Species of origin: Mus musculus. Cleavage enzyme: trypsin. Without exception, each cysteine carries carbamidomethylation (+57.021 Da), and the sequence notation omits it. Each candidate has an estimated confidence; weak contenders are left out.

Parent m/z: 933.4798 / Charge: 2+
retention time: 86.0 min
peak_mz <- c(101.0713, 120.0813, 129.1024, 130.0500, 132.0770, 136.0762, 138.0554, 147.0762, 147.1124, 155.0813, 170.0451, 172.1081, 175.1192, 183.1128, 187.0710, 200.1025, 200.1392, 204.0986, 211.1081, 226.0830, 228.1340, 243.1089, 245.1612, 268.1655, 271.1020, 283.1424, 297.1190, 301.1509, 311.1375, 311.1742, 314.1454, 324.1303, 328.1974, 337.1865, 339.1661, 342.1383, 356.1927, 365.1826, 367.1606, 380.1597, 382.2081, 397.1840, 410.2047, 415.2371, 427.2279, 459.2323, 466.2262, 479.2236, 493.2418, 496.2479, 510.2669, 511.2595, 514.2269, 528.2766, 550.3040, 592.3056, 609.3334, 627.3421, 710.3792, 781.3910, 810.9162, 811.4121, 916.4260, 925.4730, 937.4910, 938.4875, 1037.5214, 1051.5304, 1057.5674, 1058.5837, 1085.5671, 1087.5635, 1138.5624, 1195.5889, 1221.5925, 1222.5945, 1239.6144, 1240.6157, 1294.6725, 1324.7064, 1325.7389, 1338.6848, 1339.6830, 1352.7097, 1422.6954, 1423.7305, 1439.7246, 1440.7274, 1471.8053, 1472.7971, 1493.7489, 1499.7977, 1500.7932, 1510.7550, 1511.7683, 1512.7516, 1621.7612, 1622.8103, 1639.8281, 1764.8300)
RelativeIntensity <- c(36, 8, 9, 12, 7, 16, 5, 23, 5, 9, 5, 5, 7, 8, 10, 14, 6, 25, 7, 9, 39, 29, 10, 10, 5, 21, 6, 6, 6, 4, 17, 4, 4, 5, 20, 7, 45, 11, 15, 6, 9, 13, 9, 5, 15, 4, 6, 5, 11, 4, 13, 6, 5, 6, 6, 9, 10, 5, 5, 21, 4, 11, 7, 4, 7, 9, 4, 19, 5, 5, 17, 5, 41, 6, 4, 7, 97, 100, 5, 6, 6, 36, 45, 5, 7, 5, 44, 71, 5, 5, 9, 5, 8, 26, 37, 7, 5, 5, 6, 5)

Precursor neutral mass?
1864.945 Da [(m/z − 1.00728) × 2].

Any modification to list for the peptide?
No, there is none to report.

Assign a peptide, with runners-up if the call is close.
1. LNQATVTSNRPGLFYGQ | very high, 99%

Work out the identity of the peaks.
101.0713 [Q immonium] | 120.0813 [F immonium] | 130.0500 [y1-NH3] | 136.0762 [Y immonium] | 147.0762 [y1] | 155.0813 [PG internal] | 172.1081 [QA-CO internal] | 187.0710 [y2-NH3] | 200.1025 [QA internal] | 200.1392 [a2] | 204.0986 [y2] | 211.1081 [b2-NH3] | 228.1340 [b2] | 243.1089 [NQ internal] | 268.1655 [PGL internal] | 283.1424 [FY-CO internal] | 301.1509 [QAT internal] | 311.1375 [FY internal] | 314.1454 [NQA internal] | 328.1974 [a3] | 339.1661 [b3-NH3] | 356.1927 [b3] | 367.1606 [y3] | 410.2047 [b4-NH3] | 427.2279 [b4] | 459.2323 [TSNR internal] | 510.2669 [b5-H2O] | 511.2595 [b5-NH3] | 514.2269 [y4] | 528.2766 [b5] | 609.3334 [b6-H2O] | 627.3421 [b6] | 710.3792 [b7-H2O] | 781.3910 [y7] | 810.9162 [y15-H2O++] | 811.4121 [y15-NH3++] | 937.4910 [y8] | 1051.5304 [y9] | 1057.5674 [a10] | 1085.5671 [b10] | 1138.5624 [y10] | 1221.5925 [y11-H2O] | 1222.5945 [b12-NH3] | 1239.6144 [y11] | 1240.6157 [y11 M+1] | 1338.6848 [y12] | 1339.6830 [y12 M+1] | 1352.7097 [b13] | 1422.6954 [y13-NH3] | 1439.7246 [y13] | 1440.7274 [y13 M+1] | 1471.8053 [a14] | 1472.7971 [a14 M+1] | 1493.7489 [y14-NH3] | 1499.7977 [b14] | 1500.7932 [b14 M+1] | 1510.7550 [y14] | 1511.7683 [y14 M+1]

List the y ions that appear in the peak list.
y1, y2, y3, y4, y7, y8, y9, y10, y11, y12, y13 and y14.

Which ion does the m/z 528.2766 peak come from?
Assignment for m/z 528.2766: b5, i.e. the first 5 residues (LNQAT), charge 1+.

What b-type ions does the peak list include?
b2, b3, b4, b5, b6, b10, b13 and b14.

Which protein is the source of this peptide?
Cytochrome c oxidase subunit 2 (Mtco2, P00405), residues 179 to 195 (not unique: other genes encoding it, 1).